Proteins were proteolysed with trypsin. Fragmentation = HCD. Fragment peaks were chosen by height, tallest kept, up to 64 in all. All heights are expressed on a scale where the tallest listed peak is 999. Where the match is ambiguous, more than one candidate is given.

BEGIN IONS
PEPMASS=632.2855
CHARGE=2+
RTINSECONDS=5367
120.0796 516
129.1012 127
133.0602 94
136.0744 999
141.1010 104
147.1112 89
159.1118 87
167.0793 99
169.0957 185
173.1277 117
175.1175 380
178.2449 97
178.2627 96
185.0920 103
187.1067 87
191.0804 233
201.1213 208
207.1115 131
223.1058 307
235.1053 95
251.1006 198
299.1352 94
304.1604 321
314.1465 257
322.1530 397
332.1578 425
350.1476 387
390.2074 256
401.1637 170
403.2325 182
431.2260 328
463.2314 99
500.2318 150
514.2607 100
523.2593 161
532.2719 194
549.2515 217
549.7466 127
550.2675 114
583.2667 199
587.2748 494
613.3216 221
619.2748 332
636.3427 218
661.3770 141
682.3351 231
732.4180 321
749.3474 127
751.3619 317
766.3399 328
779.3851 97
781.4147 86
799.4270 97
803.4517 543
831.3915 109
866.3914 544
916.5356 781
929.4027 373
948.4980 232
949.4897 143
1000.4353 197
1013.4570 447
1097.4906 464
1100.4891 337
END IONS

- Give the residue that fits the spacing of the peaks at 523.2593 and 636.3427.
  Gap of 113.0834 observed, consistent with residue mass 113.0841 for leucine or isoleucine (L/I).

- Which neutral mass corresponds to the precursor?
  Neutral mass = 2 × (m/z − 1.00728) = 1262.556 Da.

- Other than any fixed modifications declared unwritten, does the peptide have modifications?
  No, nothing to report.

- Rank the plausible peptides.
  - YSFDDINSFR (0.99)

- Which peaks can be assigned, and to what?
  {"y1": 175.1175, "y4": 523.2593, "y5": 636.3427, "y6": 751.3619, "y7": 866.3914, "y8": 1013.4570, "y9": 1100.4891, "b2": 251.1006, "a2": 223.1058, "Imm-F": 120.0796, "Imm-Y": 136.0744}